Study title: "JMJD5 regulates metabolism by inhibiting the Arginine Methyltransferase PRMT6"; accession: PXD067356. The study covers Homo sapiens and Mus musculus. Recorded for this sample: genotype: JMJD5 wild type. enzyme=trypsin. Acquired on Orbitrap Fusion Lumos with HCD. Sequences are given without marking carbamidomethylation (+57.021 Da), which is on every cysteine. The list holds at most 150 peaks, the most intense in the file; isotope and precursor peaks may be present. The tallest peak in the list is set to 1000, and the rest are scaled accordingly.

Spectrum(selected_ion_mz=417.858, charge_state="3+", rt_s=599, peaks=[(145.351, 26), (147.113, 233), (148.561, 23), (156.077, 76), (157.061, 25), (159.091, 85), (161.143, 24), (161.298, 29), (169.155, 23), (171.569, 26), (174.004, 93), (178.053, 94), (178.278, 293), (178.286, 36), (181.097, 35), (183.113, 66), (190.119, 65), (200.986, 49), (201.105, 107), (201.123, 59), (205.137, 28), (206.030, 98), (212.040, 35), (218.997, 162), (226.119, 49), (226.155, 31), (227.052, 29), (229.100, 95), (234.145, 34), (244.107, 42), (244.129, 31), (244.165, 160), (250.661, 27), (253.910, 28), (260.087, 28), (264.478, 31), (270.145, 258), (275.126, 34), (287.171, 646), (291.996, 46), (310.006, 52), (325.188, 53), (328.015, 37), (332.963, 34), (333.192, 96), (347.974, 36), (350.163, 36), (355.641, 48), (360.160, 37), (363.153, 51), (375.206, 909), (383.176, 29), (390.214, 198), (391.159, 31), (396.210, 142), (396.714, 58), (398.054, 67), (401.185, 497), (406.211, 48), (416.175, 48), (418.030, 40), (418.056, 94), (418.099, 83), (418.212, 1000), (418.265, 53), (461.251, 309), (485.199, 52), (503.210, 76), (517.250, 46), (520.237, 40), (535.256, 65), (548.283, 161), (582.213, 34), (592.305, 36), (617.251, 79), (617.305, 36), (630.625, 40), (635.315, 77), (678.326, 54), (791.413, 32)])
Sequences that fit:
- DKGDSNSSAGWK (0.99)
Modified residues: none | Monoisotopic mass: 1250.5527 Da | Explained intensity: 19% | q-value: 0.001 | Neutral mass: 1250.552 Da | Order not fixed by the main ion series: D1-K2, G3-D4
Peak identities: 147.113 y(1)+, 333.192 y(2)+, 390.214 y(3)+, 461.251 y(4)+, 548.283 y(5)+, 635.315 y(6)+, 244.129 b(2)+, 416.175 b(4)+, 503.210 b(5)+, 617.251 b(6)+, 617.305 y(6)-H2O+, 226.119 b(2)-H2O+, 485.199 b(5)-H2O+, 260.087 internal GDS, 159.091 immonium W